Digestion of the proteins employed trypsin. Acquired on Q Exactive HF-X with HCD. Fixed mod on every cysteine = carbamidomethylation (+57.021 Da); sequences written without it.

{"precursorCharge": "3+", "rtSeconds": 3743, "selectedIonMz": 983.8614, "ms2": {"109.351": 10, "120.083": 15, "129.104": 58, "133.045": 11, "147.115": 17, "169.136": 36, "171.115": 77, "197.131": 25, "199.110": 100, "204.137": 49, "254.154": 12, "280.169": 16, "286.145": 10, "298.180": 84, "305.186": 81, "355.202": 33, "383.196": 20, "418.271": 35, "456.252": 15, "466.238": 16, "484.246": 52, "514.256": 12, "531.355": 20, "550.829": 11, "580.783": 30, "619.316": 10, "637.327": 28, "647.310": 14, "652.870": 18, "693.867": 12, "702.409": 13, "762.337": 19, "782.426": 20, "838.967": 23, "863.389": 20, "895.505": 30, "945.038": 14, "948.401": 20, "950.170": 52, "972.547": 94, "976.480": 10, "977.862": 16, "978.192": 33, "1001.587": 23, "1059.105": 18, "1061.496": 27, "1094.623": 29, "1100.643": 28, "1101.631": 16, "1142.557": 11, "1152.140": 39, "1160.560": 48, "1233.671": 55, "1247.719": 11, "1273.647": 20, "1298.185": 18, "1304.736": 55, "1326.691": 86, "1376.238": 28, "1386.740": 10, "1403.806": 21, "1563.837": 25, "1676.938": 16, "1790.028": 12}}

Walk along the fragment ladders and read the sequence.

Charge 3+ and m/z 983.8614 put the neutral mass of the precursor at 2948.562 Da.

Starting from water plus a proton (19.018), the y series reads from the C-terminus:
y1 147.115: +128.097 = K
y2 204.137: +57.022 = G
y3 305.186: +101.049 = T
y4 418.271: +113.085 = L/I
y5 531.355: +113.084 = L/I
y? 972.547: +441.192 = a gap, left open
y? 1100.643: +128.096 = K
y? 1247.719: +147.076 = F
y? 1304.736: +57.017 = G
y? 1403.806: +99.070 = V
y? 1563.837: +160.031 = C(+57.02)
y? 1676.938: +113.101 = L/I
y? 1790.028: +113.090 = L/I
Intact peptide (MH+) less the final y ion: 1159.54 = a gap, left open

Take a proton (1.007) as the start and read the b series from the N-terminus:
b2 199.110: +198.103 = a gap, perhaps P + T
b3 298.180: +99.070 = V
b4 355.202: +57.022 = G
b5 484.246: +129.044 = E
b6 647.310: +163.064 = Y
b7 762.337: +115.027 = D
b? 948.401: +186.064 = a gap, perhaps W, or A + D, or E + G
b? 1061.496: +113.095 = L/I
b? 1160.560: +99.064 = V
b? 1273.647: +113.087 = L/I
b? 1386.740: +113.093 = L/I

Combined: (198.103 Da)VGEYD(186.064 Da)LVLLCVGFK(441.192 Da)LLTGK. These steps give only the mass of each gap. L stands for leucine or isoleucine, which have the same mass.

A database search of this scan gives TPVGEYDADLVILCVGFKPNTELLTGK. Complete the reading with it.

The gap of 198.103 is TP, calculated 198.100.
The gap of 186.064 is AD, calculated 186.064.
The gap of 441.192 is PNTE, calculated 441.186.
Calculated mass 2948.521 Da; observed 2948.562 Da.

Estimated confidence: highly likely, 95%
Ion assignments:
- 147.115: y1
- 204.137: y2
- 305.186: y3
- 418.271: y4
- 531.355: y5
- 972.547: y9
- 1100.643: y10
- 550.829: y10^2+
- 1247.719: y11
- 1304.736: y12
- 652.870: y12^2+
- 1403.806: y13
- 702.409: y13^2+
- 1563.837: y14
- 782.426: y14^2+
- 1676.938: y15
- 838.967: y15^2+
- 1790.028: y16
- 895.505: y16^2+
- 945.038: y17^2+
- 1001.587: y18^2+
- 1059.105: y19^2+
- 1094.623: y20^2+
- 1152.140: y21^2+
- 1233.671: y22^2+
- 1298.185: y23^2+
- 1326.691: y24^2+
- 1376.238: y25^2+
- 950.170: y26^3+
- 199.110: b2
- 298.180: b3
- 355.202: b4
- 484.246: b5
- 647.310: b6
- 762.337: b7
- 948.401: b9
- 1061.496: b10
- 1160.560: b11
- 1273.647: b12
- 1386.740: b13
- 129.104: y1-H2O
- 280.169: b3-H2O
- 466.238: b5-H2O
- 1142.557: b11-H2O
- 171.115: a2
- 456.252: a5
- 619.316: a6
- 977.862: precursor-H2O^3+
- 978.192: precursor-NH3^3+
- 169.136: int. PV-CO
- 197.131: int. PV
- 254.154: int. PVG
- 286.145: int. VGE
- 383.196: int. PVGE
- 120.083: imm. F
- 133.045: imm. C(cam)